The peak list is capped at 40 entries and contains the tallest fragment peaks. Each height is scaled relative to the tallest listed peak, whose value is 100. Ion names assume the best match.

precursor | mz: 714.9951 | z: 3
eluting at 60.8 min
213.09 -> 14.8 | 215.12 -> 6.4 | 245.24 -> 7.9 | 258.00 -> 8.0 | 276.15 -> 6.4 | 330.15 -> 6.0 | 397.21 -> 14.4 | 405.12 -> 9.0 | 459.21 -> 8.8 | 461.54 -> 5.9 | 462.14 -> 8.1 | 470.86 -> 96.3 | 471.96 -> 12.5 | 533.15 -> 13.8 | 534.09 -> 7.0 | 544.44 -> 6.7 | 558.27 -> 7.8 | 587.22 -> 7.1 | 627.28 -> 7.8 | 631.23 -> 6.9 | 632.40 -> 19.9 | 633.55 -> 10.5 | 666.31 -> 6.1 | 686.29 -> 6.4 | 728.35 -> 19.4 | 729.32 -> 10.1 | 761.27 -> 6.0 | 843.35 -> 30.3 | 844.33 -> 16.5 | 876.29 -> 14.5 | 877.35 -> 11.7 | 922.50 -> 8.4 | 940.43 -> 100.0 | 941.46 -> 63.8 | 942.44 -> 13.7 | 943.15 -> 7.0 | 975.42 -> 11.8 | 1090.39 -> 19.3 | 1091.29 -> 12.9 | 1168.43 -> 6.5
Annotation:
- 258.00: b3
- 397.21: y3
- 405.12: b4
- 470.86: y8²⁺
- 533.15: b5
- 627.28: y5
- 632.40: b6
- 633.55: b6 iso1
- 728.35: y6
- 729.32: y6 iso1
- 761.27: b7
- 843.35: y7
- 844.33: y7 iso1
- 876.29: b8
- 940.43: y8
- 941.46: y8 iso1
- 975.42: b9
- 1090.39: b10
- 1091.29: b10 iso1
- 1168.43: y10
Plausible peptides:
1. AGEFQVEDVDIPDTTESYK	very high, 99%
Modifications: none
Formula: C93H139N21O37
Calculated monoisotopic mass: 2141.9641 Da
Precursor mass error: -0.3 ppm
Share of listed intensity explained: 75%
Residues the ladder does not order: A1-E3, T15-E16, S17-K19

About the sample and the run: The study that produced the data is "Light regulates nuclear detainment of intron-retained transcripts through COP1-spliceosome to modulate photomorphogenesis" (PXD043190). The sample originates from Arabidopsis thaliana. The sample: genotype: DCS6 overexpression (YFP tag); treatment: immunoprecipitation bait DCS6 (YFP tag). The peptides result from digestion with trypsin. Acquired on Orbitrap Fusion with HCD. Low-resolution MS/MS; allow 0.5 m/z on fragment masses.